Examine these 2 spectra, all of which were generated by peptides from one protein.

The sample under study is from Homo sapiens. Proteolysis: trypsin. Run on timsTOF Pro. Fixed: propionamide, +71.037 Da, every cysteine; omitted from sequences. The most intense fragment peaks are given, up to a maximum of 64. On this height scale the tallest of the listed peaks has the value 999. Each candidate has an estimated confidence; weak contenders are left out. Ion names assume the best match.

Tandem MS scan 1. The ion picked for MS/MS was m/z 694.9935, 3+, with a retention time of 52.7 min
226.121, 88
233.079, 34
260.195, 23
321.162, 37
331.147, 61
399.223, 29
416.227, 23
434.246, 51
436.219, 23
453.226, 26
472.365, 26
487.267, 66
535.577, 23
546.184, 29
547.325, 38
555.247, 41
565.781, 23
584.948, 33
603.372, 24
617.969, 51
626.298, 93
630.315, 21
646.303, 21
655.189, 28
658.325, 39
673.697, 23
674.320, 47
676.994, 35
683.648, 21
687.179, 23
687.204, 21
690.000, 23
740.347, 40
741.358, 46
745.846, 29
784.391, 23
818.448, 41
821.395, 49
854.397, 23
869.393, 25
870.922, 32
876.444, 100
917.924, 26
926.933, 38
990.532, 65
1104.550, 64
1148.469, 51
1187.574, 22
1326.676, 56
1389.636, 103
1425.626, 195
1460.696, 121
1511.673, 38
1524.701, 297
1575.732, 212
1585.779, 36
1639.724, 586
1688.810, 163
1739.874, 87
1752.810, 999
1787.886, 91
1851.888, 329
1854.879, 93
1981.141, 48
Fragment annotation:
y2 +CK: 321.162
y3 +L: 434.246
y4 +I: 547.325
y6 +RD: 818.448
y10: 1104.550
y11 2+ +M(+15.99): 626.298
y12 +C: 1425.626
y13 +V: 1524.701
y14 +D: 1639.724
y15 +L: 1752.810
y16 +V: 1851.888
y16 3+: 617.969
b3 +GCV: 331.147
b6 +LDV: 658.325
y13-CH4SO: 1460.696
y14-CH4SO: 1575.732
y15-CH4SO: 1688.810
y16-CH4SO: 1787.886
y16-NH3 2+: 917.924
Sequence: GCVLDVCM(+15.99)GGGDRDILCK
How sure: 99%

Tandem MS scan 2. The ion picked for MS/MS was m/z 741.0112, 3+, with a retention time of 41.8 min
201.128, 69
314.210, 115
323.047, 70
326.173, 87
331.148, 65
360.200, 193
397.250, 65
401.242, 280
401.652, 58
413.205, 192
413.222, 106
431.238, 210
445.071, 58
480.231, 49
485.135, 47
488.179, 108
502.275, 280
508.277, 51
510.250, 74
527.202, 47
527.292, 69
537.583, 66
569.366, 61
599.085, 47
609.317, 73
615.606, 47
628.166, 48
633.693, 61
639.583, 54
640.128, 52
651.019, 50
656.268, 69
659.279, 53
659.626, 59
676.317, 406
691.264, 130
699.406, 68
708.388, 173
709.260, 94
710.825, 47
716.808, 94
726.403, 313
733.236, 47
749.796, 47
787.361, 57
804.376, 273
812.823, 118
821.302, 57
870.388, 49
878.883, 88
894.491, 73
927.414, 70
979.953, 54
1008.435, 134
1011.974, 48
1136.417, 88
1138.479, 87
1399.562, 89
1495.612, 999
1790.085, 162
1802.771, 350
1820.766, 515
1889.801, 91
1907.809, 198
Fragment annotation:
y3 +GQR: 360.200
y4 +A: 431.238
y5 +A: 502.275
y6 +C: 676.317
y7 +Q: 804.376
y9 +GM(+15.99): 1008.435
y11 2+ +CE: 656.268
y13 +PS: 1495.612
y14 2+ +E: 812.823
y16 +PV: 1820.766
y17 +S: 1907.809
b3 +TVL: 314.210
b4 +S: 401.242
b7 +PVE: 726.403
y7-NH3: 787.361
y12-NH3 2+: 691.264
y16-H2O: 1802.771
y17-H2O: 1889.801
b7-H2O: 708.388
PVE internal: 326.173
SPVE internal: 413.205
EPSC internal: 488.179
Sequence: TVLSPVEPSCEGM(+15.99)QCAAGQR
How sure: 99%

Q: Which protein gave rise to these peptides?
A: IgGFc-binding protein (FCGBP, Q9Y6R7).